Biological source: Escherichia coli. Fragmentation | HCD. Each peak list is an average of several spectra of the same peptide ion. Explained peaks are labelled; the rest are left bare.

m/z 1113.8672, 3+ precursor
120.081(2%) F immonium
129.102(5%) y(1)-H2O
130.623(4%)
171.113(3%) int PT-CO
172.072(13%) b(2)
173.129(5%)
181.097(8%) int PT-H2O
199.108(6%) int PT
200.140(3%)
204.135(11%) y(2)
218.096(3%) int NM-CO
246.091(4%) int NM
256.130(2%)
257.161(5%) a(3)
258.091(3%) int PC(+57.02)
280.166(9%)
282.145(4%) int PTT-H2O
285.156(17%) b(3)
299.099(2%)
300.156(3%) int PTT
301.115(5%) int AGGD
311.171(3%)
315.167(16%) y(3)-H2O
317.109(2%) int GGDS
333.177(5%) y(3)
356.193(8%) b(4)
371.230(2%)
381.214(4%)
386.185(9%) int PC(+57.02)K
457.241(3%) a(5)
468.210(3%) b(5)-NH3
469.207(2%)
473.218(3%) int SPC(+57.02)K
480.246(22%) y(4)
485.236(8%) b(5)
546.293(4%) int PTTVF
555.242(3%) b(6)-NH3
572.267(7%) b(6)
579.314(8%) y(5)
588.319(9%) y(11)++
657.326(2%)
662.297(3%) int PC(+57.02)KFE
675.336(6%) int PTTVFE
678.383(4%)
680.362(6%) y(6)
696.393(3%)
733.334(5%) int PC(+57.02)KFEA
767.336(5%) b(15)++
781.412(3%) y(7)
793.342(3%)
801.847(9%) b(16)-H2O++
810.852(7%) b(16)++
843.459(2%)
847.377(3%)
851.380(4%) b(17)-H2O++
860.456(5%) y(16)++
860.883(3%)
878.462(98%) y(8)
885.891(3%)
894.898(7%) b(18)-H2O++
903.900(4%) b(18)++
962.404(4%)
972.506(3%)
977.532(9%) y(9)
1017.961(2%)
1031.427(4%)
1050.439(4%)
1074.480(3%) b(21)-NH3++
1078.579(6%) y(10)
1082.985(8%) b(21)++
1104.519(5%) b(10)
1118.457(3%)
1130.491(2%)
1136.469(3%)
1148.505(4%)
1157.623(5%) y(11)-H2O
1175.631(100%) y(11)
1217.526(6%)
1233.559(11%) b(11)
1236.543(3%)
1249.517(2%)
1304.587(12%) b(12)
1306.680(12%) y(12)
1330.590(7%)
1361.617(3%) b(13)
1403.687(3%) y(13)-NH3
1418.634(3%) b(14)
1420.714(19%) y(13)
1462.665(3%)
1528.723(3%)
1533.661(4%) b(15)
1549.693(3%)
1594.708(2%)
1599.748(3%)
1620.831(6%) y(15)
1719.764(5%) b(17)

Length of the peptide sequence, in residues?
Residue count: 32.

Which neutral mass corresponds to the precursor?
That works out to 3338.580 Da: (m/z − 1.00728) × 3.

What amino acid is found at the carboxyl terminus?
Lysine (K)

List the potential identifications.
#1 GNIAESPC(+57.02)KFEAGGDSVSINMPTVPTTVFEGK, 0.99

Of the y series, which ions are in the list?
y2, y3, y4, y5, y6, y7, y8, y9, y10, y11, y12, y13, y15 and y16.

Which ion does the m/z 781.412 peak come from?
Assignment for m/z 781.412: y(7), i.e. the last 7 residues (TTVFEGK), charge 1+.

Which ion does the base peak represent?
The ion observed at m/z 1175.631 is y(11). It represents the last 11 residues (PTVPTTVFEGK), charge 1+.